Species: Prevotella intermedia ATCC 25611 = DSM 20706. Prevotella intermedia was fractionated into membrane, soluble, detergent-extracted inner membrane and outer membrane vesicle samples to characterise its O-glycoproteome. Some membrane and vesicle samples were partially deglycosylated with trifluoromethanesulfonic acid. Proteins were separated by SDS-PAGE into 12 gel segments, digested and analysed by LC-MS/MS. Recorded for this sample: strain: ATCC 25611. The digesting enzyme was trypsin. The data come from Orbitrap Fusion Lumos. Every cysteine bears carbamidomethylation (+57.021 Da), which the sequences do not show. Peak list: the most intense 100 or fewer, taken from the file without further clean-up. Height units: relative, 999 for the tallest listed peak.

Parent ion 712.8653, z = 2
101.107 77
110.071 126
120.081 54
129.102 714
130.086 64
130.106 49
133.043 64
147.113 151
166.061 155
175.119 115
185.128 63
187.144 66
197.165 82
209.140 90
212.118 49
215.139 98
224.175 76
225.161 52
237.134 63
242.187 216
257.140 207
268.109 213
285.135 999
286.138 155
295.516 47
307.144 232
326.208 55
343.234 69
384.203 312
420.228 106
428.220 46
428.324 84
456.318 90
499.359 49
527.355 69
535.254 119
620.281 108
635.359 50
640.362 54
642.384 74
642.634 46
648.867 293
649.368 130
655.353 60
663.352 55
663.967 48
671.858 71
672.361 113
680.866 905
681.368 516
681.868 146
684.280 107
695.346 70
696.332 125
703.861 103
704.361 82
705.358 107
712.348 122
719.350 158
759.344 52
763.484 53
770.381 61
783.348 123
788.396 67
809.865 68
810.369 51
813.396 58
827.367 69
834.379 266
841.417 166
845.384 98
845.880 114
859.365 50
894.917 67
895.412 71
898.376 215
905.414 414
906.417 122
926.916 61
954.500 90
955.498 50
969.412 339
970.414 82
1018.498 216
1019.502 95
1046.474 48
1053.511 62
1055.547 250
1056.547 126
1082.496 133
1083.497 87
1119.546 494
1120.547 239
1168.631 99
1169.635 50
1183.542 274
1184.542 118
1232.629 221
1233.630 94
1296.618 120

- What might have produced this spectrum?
  KLTLADVQM[Oxidation]SM[Oxidation]R
Conf.: confident, 99%
Other possibilities: none found

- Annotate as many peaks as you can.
  - a1, 101.107
- y1, 175.119
- b2-H2O, 224.175
- b2-NH3, 225.161
- b2, 242.187
- b3-NH3, 326.208
- b3, 343.234
- a4, 428.324
- b4, 456.318
- a5, 499.359
- b5, 527.355
- y5-CH4SO, 620.281
- b6, 642.384
- prec-CH4SO++, 680.866
- prec-CH4SO++ isotope, 681.368
- prec-CH4SO++ 2nd isotope, 681.868
- y5, 684.280
- prec-H2O++, 703.861
- prec-H2O++ isotope, 704.361
- y6-CH4SO, 719.350
- y6, 783.348
- y7-CH4SO, 834.379
- y7, 898.376
- y8-CH4SO, 905.414
- y8-CH4SO isotope, 906.417
- y8, 969.412
- y8 isotope, 970.414
- y9-CH4SO, 1018.498
- y9-CH4SO isotope, 1019.502
- y9, 1082.496
- y9 isotope, 1083.497
- y10-CH4SO, 1119.546
- y10-CH4SO isotope, 1120.547
- y10, 1183.542
- y10 isotope, 1184.542
- y11-CH4SO, 1232.629
- y11-CH4SO isotope, 1233.630
- y11, 1296.618